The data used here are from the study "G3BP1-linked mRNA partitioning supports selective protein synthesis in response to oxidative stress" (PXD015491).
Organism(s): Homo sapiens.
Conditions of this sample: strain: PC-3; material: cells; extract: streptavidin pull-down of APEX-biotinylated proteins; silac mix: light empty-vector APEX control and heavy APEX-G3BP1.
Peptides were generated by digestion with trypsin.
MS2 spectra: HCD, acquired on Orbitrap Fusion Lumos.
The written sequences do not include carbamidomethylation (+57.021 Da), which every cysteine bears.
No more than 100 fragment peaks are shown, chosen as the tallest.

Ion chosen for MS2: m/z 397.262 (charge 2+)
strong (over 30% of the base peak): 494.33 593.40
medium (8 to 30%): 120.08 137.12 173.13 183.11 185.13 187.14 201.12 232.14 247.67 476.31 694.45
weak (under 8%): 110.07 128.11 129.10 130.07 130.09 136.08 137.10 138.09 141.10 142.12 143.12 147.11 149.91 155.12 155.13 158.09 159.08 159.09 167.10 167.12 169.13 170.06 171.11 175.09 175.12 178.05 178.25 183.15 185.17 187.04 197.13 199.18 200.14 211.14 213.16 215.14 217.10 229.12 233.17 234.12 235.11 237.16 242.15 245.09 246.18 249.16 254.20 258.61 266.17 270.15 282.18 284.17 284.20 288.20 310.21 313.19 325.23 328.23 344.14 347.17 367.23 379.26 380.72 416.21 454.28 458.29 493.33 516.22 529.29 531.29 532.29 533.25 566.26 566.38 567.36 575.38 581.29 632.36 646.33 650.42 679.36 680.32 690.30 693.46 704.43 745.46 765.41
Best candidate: VTVPLVR(+10.01) - 98%
Chemical formula: C30[13C]6H66N6[15N]4O9; Backbone bonds with an ion: 5 of 6; From protein: RNA-binding protein Raly (RALY, Q9UKM9); Position in protein: 150-156; Species: Homo sapiens; Observed mass: 792.509 Da; Residues whose order the peaks leave open: P4-L5
Fragment ions: 167.12 [y1-H2O], 169.13 [int. VP-CO], 173.13 [a2], 183.11 [b2-H2O], 183.15 [int. PL-CO], 185.13 [y1], 185.17 [int. LV-CO], 197.13 [int. VP], 201.12 [b2], 211.14 [int. PL], 213.16 [int. LV], 247.67 [y4++], 282.18 [b3-H2O], 284.20 [y2], 310.21 [int. VPL], 494.33 [y4], 593.40 [y5], 694.45 [y6]